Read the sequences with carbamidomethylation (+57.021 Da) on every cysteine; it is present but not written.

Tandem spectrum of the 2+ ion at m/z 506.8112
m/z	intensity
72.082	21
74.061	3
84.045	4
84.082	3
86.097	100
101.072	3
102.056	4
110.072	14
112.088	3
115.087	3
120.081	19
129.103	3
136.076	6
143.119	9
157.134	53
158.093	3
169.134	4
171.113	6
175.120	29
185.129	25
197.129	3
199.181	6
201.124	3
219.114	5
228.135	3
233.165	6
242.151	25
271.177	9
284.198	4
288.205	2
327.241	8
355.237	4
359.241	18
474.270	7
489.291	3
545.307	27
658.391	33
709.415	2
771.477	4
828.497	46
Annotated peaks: [(86.097, "imm(L/I)"), (112.088, "imm(R-NH3)"), (143.119, "int LG-CO"), (157.134, "a2"), (158.093, "y1-NH3"), (171.113, "int LG"), (175.120, "y1"), (185.129, "b2"), (242.151, "b3"), (271.177, "y2-NH3"), (284.198, "int LGL"), (288.205, "y2"), (327.241, "a4"), (355.237, "b4"), (359.241, "y3"), (474.270, "y4"), (545.307, "y5"), (658.391, "y6"), (771.477, "y7"), (828.497, "y8")]
Match: ALGLLADALR (confident, 99%)
Modified residues: none | Chemical formula: C45H81N13O13 | Theoretical neutral mass: 1011.6077 Da | Mass error: +0.2 ppm | Backbone bonds with an ion: 8 of 9 | Neutral mass: 1011.608 Da | Order not shown by the fragments: A1-L2

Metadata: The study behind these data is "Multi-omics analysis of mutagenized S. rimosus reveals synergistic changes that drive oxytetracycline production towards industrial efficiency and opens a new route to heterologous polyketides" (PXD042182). Origin (species): Streptomyces rimosus subsp. rimosus. Sample conditions: material: cells. Peptides were produced with trypsin as the protease. Analysis was carried out on Q Exactive HF. Peaks come from MaxQuant's processed lists, in which most multiply charged fragments are given as 1+.